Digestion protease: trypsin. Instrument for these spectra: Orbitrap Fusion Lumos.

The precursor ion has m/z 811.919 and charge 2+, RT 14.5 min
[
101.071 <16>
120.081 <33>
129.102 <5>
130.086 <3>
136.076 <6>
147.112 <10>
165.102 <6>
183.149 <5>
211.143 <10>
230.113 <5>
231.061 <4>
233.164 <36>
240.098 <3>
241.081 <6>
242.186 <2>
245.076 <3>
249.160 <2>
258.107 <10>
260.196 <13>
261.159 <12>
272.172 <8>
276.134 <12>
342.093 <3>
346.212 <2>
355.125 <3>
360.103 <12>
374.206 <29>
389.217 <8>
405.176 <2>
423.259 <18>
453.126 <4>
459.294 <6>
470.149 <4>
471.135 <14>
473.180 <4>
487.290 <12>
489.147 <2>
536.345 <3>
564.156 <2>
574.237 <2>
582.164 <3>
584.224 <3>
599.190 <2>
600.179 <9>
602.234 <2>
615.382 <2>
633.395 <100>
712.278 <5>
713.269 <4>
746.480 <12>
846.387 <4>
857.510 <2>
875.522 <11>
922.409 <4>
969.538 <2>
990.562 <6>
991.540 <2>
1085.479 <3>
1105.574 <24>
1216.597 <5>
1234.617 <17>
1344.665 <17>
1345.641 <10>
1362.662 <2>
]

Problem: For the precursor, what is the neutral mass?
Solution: Subtract 1.00728 from the m/z and multiply the result by 2: 1621.823 Da.

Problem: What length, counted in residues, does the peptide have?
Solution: 13 amino acid residues.

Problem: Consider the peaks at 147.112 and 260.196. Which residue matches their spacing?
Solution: The step is 113.084; leucine or isoleucine (L/I) has residue mass 113.084 and matches it.

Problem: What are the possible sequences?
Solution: LFQEDDEIPLYLK (99%)

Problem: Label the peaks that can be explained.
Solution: 147.11 is y1 | 260.20 is y2 | 423.26 is y3 | 536.35 is y4 | 633.40 is y5 | 746.48 is y6 | 875.52 is y7 | 1105.57 is y9 | 1234.62 is y10 | 261.16 is b2 | 389.22 is b3 | 129.10 is y1-H2O | 130.09 is y1-NH3 | 242.19 is y2-H2O | 857.51 is y7-H2O | 1216.60 is y10-H2O | 1344.67 is y11-H2O | 233.16 is a2 | 183.15 is internal IP-CO | 211.14 is internal IP | 230.11 is internal QE-CO | 231.06 is internal DD | 240.10 is internal QE-H2O | 245.08 is internal ED | 258.11 is internal QE | 276.13 is internal FQ | 342.09 is internal EDD-H2O | 360.10 is internal EDD | 374.21 is internal PLY | 405.18 is internal FQE | 487.29 is internal IPLY | 489.15 is internal EDDE | 101.07 is Imm-Q | 120.08 is Imm-F | 136.08 is Imm-Y

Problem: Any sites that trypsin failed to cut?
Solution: Zero missed sites.

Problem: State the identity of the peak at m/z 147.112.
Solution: The peak at m/z 147.112 is the ion y1, which here means the last residue (K), charge 1+.

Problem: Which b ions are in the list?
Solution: b2 and b3.